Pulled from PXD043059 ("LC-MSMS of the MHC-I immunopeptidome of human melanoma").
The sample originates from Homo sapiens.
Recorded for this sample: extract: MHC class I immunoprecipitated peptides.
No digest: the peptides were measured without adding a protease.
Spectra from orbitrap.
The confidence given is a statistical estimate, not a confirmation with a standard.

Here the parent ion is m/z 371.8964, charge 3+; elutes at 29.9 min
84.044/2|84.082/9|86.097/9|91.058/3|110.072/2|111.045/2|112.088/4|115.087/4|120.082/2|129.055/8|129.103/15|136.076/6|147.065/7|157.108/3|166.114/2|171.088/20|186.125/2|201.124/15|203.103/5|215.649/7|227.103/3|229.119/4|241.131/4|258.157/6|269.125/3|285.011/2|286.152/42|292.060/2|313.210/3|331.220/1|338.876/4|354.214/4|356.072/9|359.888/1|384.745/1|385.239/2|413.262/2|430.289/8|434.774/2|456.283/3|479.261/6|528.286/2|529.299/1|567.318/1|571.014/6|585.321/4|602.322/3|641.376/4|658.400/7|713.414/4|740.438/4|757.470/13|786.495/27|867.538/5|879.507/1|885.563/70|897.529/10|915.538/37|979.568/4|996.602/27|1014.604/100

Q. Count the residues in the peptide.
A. 9 residues in total.

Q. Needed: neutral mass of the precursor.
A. The expression (m/z − 1.00728) × 3 evaluates to 1112.667 Da.

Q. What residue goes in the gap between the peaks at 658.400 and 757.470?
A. The gap is 99.070, which matches valine (V), residue mass 99.068.

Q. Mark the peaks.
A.
imm. E-H2O 84.044
imm. K-NH3 84.082
imm. L/I 86.097
imm. R-NH3 112.088
a2 201.124
y3++ 215.649
b2 229.119
internal RR 313.210
y8+++ 338.876
y3-NH3 413.262
y3 430.289
y7-NH3++ 434.774
b4 456.283
y4-NH3 528.286
y5-NH3 641.376
y5 658.400
y6-NH3 740.438
y6 757.470
y7 885.563
b8-NH3 979.568
b8 996.602
y8 1014.604

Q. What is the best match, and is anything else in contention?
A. VEKVLDRRV, probability 0.99